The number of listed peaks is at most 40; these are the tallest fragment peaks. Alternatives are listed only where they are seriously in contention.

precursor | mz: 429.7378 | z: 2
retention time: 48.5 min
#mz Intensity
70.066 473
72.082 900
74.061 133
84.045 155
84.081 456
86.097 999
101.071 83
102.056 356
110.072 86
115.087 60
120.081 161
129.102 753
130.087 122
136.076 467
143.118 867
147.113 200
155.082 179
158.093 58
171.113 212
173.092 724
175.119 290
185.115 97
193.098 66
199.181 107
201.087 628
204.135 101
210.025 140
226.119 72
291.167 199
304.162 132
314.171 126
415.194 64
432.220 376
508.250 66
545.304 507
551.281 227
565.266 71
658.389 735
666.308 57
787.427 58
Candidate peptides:
  AELLQER	99%
Formula: C36H63N11O13; Precursor error: +0.4 ppm; Backbone bonds with an ion: 6 of 6; Neutral mass: 857.461 Da; Order not shown by the fragments: none
Peak annotations: 86.10 [Imm-L/I]; 658.39 [y5]; 173.09 [a2]; 201.09 [b2]; 545.30 [y4]; 432.22 [y3]; 102.06 [Imm-E]; 175.12 [y1]; 84.05 [Imm-E-H2O]; 304.16 [y2]; 314.17 [b3]; 101.07 [Imm-Q]; 415.19 [y3-NH3]; 158.09 [y1-NH3]; 787.43 [y6]

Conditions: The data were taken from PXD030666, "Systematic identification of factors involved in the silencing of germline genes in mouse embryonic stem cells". The sample originates from Mus musculus. The study seeks factors that silence germline genes in mouse embryonic stem cells, using a genome-wide CRISPR knockout screen with a Dazl-GFP reporter. For proteomics, endogenous USP7 was immunoprecipitated from wild-type and Usp7-knockout embryonic stem cells in three independent experiments. The knockout cells serve as the negative control for identifying USP7 interactors. Sample conditions: material: embryonic stem cells; genotype: Usp7 knockout; treatment: anti-USP7 immunoprecipitation; extract: USP7 immunoprecipitate. Protein cleavage by trypsin. Data were collected on Q Exactive Plus.